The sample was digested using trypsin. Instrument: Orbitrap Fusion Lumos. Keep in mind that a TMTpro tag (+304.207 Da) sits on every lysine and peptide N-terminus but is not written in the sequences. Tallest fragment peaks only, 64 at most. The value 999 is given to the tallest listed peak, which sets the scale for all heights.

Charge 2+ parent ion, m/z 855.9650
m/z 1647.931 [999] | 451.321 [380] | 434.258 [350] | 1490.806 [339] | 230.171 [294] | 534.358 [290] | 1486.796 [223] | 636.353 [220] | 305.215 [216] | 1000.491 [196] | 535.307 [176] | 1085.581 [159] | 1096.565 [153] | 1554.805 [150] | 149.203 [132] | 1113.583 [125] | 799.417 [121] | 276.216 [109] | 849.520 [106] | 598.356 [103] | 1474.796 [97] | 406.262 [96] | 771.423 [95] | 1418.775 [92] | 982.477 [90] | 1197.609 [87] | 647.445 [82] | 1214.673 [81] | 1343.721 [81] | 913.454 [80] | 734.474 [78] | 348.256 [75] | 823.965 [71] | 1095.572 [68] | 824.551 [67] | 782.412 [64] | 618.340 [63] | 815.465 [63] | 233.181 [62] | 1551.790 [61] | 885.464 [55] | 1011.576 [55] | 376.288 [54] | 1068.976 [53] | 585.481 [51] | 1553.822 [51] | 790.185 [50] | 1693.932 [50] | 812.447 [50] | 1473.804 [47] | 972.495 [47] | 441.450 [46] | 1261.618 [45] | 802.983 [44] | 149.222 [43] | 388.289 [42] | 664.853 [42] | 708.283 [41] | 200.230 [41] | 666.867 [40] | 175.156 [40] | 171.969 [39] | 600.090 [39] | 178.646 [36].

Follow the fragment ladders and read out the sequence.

Converting the precursor at m/z 855.9650 (2+) to neutral mass gives 1709.915 Da.

b ions in order from the N-terminus, measured from a proton (1.007):
b1 434.258: +433.251 = E with the terminal +304.21
b2 535.307: +101.049 = T
b3 636.353: +101.046 = T
b4 799.417: +163.064 = Y
b5 913.454: +114.037 = N
b6 1000.491: +87.037 = S
b7 1113.583: +113.092 = L/I
MH+ minus water minus the last b ion: 579.33 = possibly K(+304.21) + M(+15.99) (order not shown)

What the steps support is ETTYNSL<gap 579.33>; they leave the rest open. L is written for L/I.

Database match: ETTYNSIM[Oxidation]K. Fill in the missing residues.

579.33: M[Oxidation]K[TMTpro], 579.338 by calculation
Total: 1709.916 Da calculated, 1709.915 Da from the precursor.

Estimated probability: 0.99
Peak labels: y1 = 451.32 | b1 = 434.26 | y2-CH4SO = 534.36 | b3 = 636.35 | tag ion = 305.22 | b6 = 1000.49 | b2 = 535.31 | a7 = 1085.58 | b7 = 1113.58 | b4 = 799.42 | y2 = 598.36 | a1 = 406.26 | a4 = 771.42 | b6-H2O = 982.48 | y3-CH4SO = 647.45 | b5 = 913.45 | y4-CH4SO = 734.47 | p-CH4SO^2 = 823.97 | b7-H2O = 1095.57 | b3-H2O = 618.34 | a5 = 885.46 | y6-CH4SO = 1011.58 | a6 = 972.50